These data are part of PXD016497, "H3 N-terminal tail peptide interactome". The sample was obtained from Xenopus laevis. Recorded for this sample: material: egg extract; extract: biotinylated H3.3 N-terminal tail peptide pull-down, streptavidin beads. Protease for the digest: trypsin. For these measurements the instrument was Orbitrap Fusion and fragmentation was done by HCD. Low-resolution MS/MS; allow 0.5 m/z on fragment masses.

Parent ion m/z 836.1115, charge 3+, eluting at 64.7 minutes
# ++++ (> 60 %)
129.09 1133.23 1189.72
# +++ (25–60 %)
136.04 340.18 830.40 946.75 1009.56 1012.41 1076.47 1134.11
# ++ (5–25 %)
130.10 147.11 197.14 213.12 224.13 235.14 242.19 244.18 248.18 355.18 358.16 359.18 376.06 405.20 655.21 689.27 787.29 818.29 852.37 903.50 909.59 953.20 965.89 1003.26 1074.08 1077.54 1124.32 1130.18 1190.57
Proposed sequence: KLLEGEESRLESGFQNLSIQTK
Match probability: 99%
Monoisotopic mass: 2505.3075 Da | Precursor neutral mass: 2505.313 Da
What each peak is:
y20(2+)	1133.23
y1-H2O	129.09
y21(2+)	1189.72
p-H2O(3+)	830.40
y19(2+)	1076.47
y18(2+)	1012.41
b18(2+)	1009.56
y1	147.11
b16(2+)	909.59
b2	242.19
y20-H2O(2+)	1124.32
y2	248.18
y3-NH3	359.18
b15(2+)	852.37
b17(2+)	965.89
y6	689.27
y3	376.06
b20(2+)	1130.18
b3	355.18
b2-H2O	224.13
y3-H2O	358.16